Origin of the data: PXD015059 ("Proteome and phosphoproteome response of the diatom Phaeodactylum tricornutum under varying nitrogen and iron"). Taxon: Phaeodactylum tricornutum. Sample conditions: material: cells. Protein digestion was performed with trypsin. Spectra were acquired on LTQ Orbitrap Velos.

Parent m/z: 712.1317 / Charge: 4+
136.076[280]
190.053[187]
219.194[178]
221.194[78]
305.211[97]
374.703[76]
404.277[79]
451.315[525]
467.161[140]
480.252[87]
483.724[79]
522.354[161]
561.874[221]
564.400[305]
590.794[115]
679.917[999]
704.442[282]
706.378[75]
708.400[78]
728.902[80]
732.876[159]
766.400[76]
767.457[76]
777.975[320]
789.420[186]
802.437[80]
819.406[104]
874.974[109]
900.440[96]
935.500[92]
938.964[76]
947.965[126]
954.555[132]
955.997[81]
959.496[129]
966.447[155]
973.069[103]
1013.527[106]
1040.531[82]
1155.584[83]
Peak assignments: {"y1 +K(itraq8)": 451.315, "y2 +A": 522.354, "y5 +SSA": 767.457, "y12^2": 732.876, "y13^2 +L": 789.420, "y16^2 +YGI": 955.997, "b6": 935.500, "b8 +YG": 1155.584, "imm. Y": 136.076, "whole tag": 305.211}
Sequence: (itraq8)-NSTLSQYGILSTSESIASSAAK(itraq8) + a sodium ion in place of a proton (+21.982 Da) (site open)
Match probability: 0.40
Other possibilities: none of these (0.60)